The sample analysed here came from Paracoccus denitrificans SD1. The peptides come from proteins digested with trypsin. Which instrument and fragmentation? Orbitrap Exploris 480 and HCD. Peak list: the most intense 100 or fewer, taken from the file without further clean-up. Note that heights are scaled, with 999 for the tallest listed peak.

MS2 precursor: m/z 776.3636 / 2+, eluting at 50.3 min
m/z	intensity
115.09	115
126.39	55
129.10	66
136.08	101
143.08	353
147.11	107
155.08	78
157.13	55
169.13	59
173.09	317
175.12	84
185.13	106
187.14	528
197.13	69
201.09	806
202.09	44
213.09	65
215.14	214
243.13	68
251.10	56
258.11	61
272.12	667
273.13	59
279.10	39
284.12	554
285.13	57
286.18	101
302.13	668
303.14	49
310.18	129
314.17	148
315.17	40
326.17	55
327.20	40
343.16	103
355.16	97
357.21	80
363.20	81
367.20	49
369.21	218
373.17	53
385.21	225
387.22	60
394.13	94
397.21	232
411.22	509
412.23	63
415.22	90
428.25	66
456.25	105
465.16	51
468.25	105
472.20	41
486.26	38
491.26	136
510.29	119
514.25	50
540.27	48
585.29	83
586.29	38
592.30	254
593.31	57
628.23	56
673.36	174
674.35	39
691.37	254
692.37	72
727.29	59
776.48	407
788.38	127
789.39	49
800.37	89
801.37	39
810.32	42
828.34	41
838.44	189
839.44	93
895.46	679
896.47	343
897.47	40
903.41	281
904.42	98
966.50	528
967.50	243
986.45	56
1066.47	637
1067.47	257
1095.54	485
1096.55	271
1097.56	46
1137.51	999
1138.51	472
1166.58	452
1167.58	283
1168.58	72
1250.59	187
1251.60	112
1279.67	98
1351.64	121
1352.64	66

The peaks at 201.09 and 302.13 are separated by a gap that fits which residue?
Observed difference: 101.04. Matching residue: threonine (T). Residue mass: 101.05.

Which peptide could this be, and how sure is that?
AETIAYDDYVTYK
Confidence: 99%
Lower-ranked matches: n/a

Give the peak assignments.
129.10 (y1-H2O) | 136.08 (imm Y) | 147.11 (y1) | 157.13 (int(IA-CO)) | 173.09 (a2) | 185.13 (int(IA)) | 187.14 (int(TI-CO)) | 197.13 (int(TI-H2O)) | 201.09 (b2) | 202.09 (b2 M+1) | 215.14 (int(TI)) | 251.10 (int(YD-CO)) | 279.10 (int(YD)) | 284.12 (b3-H2O) | 285.13 (b3-H2O M+1) | 286.18 (int(TIA)) | 302.13 (b3) | 303.14 (b3 M+1) | 310.18 (y2) | 387.22 (a4) | 394.13 (int(YDD)) | 397.21 (b4-H2O) | 411.22 (y3) | 412.23 (y3 M+1) | 415.22 (b4) | 465.16 (int(AYDD)) | 468.25 (b5-H2O) | 486.26 (b5) | 510.29 (y4) | 673.36 (y5) | 674.35 (y5 M+1) | 788.38 (y6) | 789.39 (y6 M+1) | 903.41 (y7) | 904.42 (y7 M+1) | 1066.47 (y8) | 1067.47 (y8 M+1) | 1137.51 (y9) | 1138.51 (y9 M+1) | 1250.59 (y10) | 1251.60 (y10 M+1) | 1351.64 (y11) | 1352.64 (y11 M+1)
Apparently also in the isolation window: AAELAEAGFVTGASTR (2+), giving 143.08 (b2) | 175.12 (y1) | 272.12 (b3) | 363.20 (y3) | 385.21 (b4) | 456.25 (b5) | 491.26 (y5) | 585.29 (b6) | 592.30 (y6) | 691.37 (y7) | 838.44 (y8) | 895.46 (y9) | 966.50 (y10) | 1095.54 (y11) | 1166.58 (y12)